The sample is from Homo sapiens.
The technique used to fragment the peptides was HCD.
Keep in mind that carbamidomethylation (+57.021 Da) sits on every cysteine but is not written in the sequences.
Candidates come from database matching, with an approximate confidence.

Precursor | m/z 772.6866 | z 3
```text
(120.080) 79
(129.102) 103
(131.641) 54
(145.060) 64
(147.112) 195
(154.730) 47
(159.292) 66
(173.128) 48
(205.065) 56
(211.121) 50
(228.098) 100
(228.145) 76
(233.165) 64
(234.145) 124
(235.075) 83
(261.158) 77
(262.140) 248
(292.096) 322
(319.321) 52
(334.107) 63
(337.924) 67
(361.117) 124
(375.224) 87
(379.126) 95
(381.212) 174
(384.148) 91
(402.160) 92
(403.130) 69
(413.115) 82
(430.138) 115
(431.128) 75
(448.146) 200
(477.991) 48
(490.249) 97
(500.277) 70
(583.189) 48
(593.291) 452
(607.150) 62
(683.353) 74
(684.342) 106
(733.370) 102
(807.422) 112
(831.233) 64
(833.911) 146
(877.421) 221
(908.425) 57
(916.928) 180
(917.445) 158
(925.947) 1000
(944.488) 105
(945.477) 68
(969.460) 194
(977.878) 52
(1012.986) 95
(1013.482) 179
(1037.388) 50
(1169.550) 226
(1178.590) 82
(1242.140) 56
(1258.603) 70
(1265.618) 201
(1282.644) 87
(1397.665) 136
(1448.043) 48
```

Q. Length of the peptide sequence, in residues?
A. A total of 23 residues.

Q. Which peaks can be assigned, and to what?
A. 147.112 -> y1 +K | 234.145 -> y2 +S | 381.212 -> y3 +F | 593.291 -> y5 +PD | 807.422 -> y7 +TL | 944.488 -> y8 +H | 1178.590 -> y10 +FS | 1265.618 -> y11 +S | 733.370 -> y13²⁺ +TV | 833.911 -> y16²⁺ +GGS | 877.421 -> y17²⁺ +S | 925.947 -> y18²⁺ +P | 969.460 -> y19²⁺ +S | 1012.986 -> y20²⁺ +S | 145.060 -> b2 +SG | 292.096 -> b3 +M(ox) | 379.126 -> b4 +S | 129.102 -> y1-H2O | 916.928 -> y18-H2O²⁺ | 917.445 -> y18-NH3²⁺ | 228.098 -> b3-CH4SO | 361.117 -> b4-H2O | 402.160 -> b5-CH4SO | 448.146 -> b5-H2O | 205.065 -> internal GM(ox) | 235.075 -> internal M(ox)S | 120.080 -> immonium F | 1013.482 -> y20²⁺ 13C

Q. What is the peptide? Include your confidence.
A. SGM(ox)SSPSGGSTVSFSHTLPDFSK
Match confidence: very strong